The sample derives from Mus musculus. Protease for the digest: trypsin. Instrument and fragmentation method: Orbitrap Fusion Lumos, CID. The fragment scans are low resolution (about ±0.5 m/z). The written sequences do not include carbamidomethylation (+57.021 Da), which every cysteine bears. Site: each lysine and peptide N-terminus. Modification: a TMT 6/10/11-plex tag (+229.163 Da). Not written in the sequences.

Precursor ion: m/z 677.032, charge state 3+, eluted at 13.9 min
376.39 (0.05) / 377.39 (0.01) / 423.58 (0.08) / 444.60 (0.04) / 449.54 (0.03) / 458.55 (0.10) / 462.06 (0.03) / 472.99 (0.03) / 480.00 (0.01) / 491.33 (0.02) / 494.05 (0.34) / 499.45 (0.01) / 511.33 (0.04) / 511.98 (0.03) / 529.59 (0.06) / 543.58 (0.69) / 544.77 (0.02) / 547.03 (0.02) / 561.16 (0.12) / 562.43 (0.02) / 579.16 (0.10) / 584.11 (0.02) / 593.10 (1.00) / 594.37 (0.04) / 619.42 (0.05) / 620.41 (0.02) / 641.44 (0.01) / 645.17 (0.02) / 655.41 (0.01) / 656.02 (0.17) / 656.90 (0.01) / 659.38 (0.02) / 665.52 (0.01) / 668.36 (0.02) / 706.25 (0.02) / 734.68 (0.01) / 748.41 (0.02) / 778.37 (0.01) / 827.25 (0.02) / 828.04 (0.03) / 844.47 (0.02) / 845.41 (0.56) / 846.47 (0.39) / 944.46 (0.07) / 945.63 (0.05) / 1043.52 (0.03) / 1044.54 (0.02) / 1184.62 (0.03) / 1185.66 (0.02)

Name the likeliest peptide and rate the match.
#1 M(+15.99)VSQSHAVVPEGADK 0.99

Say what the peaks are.
| m/z | ion |
|---|---|
| 593.10 | b9^2 |
| 543.58 | b8^2 |
| 845.41 | y6 |
| 846.47 | y6 13C |
| 494.05 | b7^2 |
| 458.55 | b6^2 |
| 423.58 | y6^2 |
| 944.46 | y7 |
| 619.42 | y4 |
| 945.63 | y7 13C |
| 376.39 | y1 |
| 472.99 | y7^2 |
| 1043.52 | y8 |
| 1184.62 | b9 |
| 1044.54 | y8 13C |
| 620.41 | y4 13C |
| 778.37 | b5 |
| 377.39 | y1 13C |

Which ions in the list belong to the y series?
y1, y4, y6, y7 and y8.

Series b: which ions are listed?
b5, b6, b7, b8 and b9.